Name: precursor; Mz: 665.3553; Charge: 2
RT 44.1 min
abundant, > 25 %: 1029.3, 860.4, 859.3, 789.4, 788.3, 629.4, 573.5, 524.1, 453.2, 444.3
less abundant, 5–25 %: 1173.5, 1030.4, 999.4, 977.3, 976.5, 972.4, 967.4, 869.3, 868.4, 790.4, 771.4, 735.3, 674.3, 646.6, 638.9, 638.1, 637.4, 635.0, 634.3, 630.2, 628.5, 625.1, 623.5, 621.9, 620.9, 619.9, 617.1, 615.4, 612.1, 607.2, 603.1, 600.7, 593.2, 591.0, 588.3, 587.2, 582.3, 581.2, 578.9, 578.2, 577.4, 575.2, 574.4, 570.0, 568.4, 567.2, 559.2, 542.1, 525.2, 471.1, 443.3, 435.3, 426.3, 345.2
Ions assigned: 345.2 [y3], 426.3 [y4-H2O], 444.3 [y4], 453.2 [b6-H2O], 471.1 [b6], 524.1 [b7-H2O], 525.2 [b7-H2O 13C], 542.1 [b7], 573.5 [y5], 674.3 [y6], 788.3 [y7], 789.4 [y7 13C], 859.3 [y8], 860.4 [y8 13C], 869.3 [b10-NH3], 967.4 [b11-H2O], 972.4 [y9], 1029.3 [y10], 1030.4 [y10 13C], 1173.5 [y12]
Suggested sequence: GVGSGLANTEVGLR - confident, 99%
Mods: none
Formula: C55H96N18O20
Theoretical neutral mass: 1328.7048 Da
Intensity explained: 51%
Backbone bonds with an ion: 9 of 13
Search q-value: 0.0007
Taxon: Pseudomonas putida
Observed mass: 1328.696 Da

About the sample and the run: Organism(s): Pseudomonas putida KT2440. The study identifies proteins interacting with the PHA granule phasin PhaF in Pseudomonas putida KT2440 by His6-PhaF pull-down compared with no-bait controls on Ni-Sepharose. Separately, the PHA granule-associated proteome was determined using granules isolated by glycerol or sucrose gradient methods from cells grown under nitrogen-limited, PHA-accumulating conditions. The sample: strain: KT2440; material: PHA granules; medium: M63 nitrogen-limited minimal medium with 15 mM sodium octanoate; time: 24 hours; extract: glycerol gradient granule isolation. Proteolysis was carried out with trypsin. Instrument and fragmentation method: LTQ Orbitrap Velos, CID. Expect fragment mass errors of up to 0.5 m/z.